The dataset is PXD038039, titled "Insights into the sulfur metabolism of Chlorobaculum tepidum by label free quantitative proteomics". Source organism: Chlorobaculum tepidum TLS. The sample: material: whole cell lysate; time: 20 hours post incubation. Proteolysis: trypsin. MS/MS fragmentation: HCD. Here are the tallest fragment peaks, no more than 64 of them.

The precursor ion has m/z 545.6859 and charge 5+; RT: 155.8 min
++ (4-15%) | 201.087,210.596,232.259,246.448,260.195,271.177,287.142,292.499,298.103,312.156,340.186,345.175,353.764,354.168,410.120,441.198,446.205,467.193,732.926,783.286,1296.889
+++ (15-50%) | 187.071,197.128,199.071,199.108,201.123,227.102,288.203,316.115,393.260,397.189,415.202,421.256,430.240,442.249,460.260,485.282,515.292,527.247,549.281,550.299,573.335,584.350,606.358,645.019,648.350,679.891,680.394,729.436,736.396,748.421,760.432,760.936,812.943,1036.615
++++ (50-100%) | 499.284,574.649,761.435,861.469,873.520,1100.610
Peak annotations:
* 271.177 = y2-NH3
* 288.203 = y2
* 298.103 = EGE-H2O internal
* 316.115 = EGE internal
* 442.249 = b4-H2O
* 460.260 = b4
* 499.284 = y12³⁺
* 574.649 = y14³⁺
* 606.358 = y10²⁺
* 679.891 = y11²⁺
* 680.394 = y11²⁺+i
* 748.421 = y12²⁺
* 812.943 = y13²⁺
* 861.469 = y14²⁺
Proposed sequence: KMLSEGEEVPEHFSRPEVLEILR (90%)
Mods: none
Calculated mass: 2723.3953 Da
Error: -0.8 ppm
Cleavages seen: 7 of 22
Protein's organism: Chlorobaculum tepidum
Observed mass: 2723.393 Da
Order not shown by the fragments: K1-S4, E5-V9, S14-I21, L22-R23